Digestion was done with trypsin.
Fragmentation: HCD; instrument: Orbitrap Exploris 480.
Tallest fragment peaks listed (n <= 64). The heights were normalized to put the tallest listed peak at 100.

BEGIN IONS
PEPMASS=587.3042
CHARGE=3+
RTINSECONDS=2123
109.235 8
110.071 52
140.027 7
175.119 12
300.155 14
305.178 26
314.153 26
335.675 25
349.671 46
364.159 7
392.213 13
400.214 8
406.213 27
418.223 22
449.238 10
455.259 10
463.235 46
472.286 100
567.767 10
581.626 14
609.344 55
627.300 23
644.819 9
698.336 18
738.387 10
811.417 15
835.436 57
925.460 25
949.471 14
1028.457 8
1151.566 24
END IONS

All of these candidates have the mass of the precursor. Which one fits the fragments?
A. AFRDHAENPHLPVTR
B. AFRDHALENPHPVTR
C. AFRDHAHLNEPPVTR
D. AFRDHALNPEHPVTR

The answer is D. Tally of matched b and y ions: 7 for A, 13 for B, 7 for C and 18 for D.

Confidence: 99%
Assignments:
imm(H)	110.07
y1	175.12
y5++	305.18
b5++	314.15
b6++	349.67
int(PEH)	364.16
b7++	406.21
y7++	418.22
y4-NH3	455.26
b8++	463.24
y4	472.29
b10-NH3++	567.77
p-NH3+++	581.63
y5	609.34
b5	627.30
b11++	644.82
b6	698.34
y6	738.39
b7	811.42
y7	835.44
b8	925.46
y8	949.47
b10	1151.57